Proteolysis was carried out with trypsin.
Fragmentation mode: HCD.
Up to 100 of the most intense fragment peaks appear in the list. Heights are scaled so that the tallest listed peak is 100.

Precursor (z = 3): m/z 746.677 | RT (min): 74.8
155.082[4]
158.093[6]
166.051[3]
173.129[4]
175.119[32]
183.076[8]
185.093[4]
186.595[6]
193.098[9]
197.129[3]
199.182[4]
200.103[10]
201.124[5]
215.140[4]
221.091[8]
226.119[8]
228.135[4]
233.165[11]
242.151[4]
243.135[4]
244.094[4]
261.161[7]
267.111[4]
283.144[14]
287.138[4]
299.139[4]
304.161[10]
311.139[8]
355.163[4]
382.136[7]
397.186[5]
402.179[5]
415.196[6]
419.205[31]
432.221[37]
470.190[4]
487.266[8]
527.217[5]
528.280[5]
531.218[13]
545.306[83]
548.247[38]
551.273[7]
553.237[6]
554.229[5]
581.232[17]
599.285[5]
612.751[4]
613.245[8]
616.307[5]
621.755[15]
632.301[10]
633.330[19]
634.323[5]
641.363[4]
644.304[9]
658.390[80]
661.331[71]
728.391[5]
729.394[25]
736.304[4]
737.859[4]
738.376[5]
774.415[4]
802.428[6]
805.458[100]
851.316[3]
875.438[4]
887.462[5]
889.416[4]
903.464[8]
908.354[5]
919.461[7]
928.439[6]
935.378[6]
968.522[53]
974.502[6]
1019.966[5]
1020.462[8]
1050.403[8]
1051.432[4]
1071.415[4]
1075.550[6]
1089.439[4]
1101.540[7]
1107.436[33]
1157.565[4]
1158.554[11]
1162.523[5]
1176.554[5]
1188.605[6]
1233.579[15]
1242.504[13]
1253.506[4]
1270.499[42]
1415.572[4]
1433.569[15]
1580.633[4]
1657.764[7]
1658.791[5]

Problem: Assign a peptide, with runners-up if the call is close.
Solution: AQDEHPQEDGYYFLLQER (almost certain)

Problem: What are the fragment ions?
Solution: {"y1-NH3": 158.093, "y1": 175.119, "b2-NH3": 183.076, "GY-CO internal": 193.098, "b2": 200.103, "GY internal": 221.091, "PQ internal": 226.119, "FL-CO internal": 233.165, "LQ internal": 242.151, "QD internal": 244.094, "FL internal": 261.161, "EH internal": 267.111, "YF-CO internal": 283.144, "a3": 287.138, "y2": 304.161, "YF internal": 311.139, "PQE internal": 355.163, "DEH internal": 382.136, "y3-NH3": 415.196, "y3": 432.221, "PQED internal": 470.190, "y4-NH3": 528.280, "y4": 545.306, "a5": 553.237, "b5": 581.232, "y5-NH3": 641.363, "y5": 658.390, "y6": 805.458, "y14-NH3^2": 889.416, "b8": 935.378, "y7": 968.522, "y16^2": 1019.966, "y16^2+i": 1020.462, "b10": 1107.436, "y9": 1188.605, "a11": 1242.504, "b11": 1270.499, "b12": 1433.569, "b13": 1580.633}

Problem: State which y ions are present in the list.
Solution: y1, y2, y3, y4, y5, y6, y7, y9 and y16.

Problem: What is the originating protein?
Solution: Unconventional myosin-IXb (MYO9B, Q13459), residues 95 to 112.

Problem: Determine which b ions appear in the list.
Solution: b2, b5, b8, b10, b11, b12 and b13.

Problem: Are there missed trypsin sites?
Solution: Zero.